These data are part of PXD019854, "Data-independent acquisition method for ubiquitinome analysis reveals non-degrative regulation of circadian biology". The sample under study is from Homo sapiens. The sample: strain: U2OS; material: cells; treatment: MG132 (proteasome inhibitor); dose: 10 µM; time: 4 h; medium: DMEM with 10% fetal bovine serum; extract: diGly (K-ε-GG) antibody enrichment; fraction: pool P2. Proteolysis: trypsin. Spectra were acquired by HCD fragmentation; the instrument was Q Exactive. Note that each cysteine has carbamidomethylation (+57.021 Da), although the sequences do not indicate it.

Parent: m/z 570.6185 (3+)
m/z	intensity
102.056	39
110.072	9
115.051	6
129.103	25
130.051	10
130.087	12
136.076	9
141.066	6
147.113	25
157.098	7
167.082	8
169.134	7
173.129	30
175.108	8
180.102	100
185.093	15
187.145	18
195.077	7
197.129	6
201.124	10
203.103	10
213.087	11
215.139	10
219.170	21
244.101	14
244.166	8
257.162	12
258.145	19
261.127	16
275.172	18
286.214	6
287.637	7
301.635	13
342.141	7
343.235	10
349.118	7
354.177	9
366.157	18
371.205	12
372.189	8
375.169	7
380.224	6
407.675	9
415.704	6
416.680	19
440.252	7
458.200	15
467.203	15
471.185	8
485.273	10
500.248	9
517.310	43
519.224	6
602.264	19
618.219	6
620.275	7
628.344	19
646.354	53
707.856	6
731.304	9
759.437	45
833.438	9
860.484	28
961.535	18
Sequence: IM(ox)GGSGTETTLEK(gg)QK
Match probability: 99%
Modified residues: oxidation on M2 and a diglycine remnant of ubiquitin on K13
Calculated monoisotopic mass: 1708.8302 Da
Cleavages seen: 11 of 14
Organism: Homo sapiens
Precursor neutral mass: 1708.834 Da
Residues whose order the peaks leave open: I1-M2, S5-G6
Peak assignments:
y1: 147.11
y2: 275.17
y3: 517.31
y4: 646.35
y5: 759.44
y5^2: 380.22
y6: 860.48
y7: 961.54
b2: 261.13
b4: 375.17
b6: 519.22
b7: 620.28
y1-H2O: 129.10
y1-NH3: 130.09
y2-H2O: 257.16
y2-NH3: 258.15
y4-H2O: 628.34
b2-CH4SO: 197.13
b7-H2O: 602.26
b8-H2O: 731.30
internal M(ox)GGS: 349.12
internal LEK(gg): 485.27
internal EK(gg)Q: 500.25
immonium E: 102.06